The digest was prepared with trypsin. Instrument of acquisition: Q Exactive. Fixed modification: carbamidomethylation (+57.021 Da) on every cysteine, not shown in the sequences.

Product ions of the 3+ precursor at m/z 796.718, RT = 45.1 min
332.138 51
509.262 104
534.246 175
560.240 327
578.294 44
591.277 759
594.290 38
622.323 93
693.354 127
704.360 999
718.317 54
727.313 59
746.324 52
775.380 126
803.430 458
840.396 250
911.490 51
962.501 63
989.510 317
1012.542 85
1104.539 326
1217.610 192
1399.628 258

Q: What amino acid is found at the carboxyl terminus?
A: Residue: lysine (K).

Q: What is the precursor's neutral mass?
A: Computed: 2387.132 Da. Method: (m/z − 1.00728) × 3.

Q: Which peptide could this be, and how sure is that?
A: FFVDIAM(ox)PSM(ox)LDWVLGGNSEK
Estimated confidence: high

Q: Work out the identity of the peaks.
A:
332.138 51 ?
509.262 104 ?
534.246 175 y5
560.240 327 internal PSM(ox)LD
578.294 44 ?
591.277 759 y6
594.290 38 ?
622.323 93 b5
693.354 127 b6
704.360 999 y7
718.317 54 ?
727.313 59 ?
746.324 52 ?
775.380 126 parent-CH4SO³⁺
803.430 458 y8
840.396 250 b7
911.490 51 ?
962.501 63 ?
989.510 317 y9
1012.542 85 ?
1104.539 326 y10
1217.610 192 y11
1399.628 258 b12

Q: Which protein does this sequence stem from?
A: Zeaxanthin epoxidase, chloroplastic (ZEP, Q9FGC7), residues 477 to 497 (not unique: other genes encoding it, 3).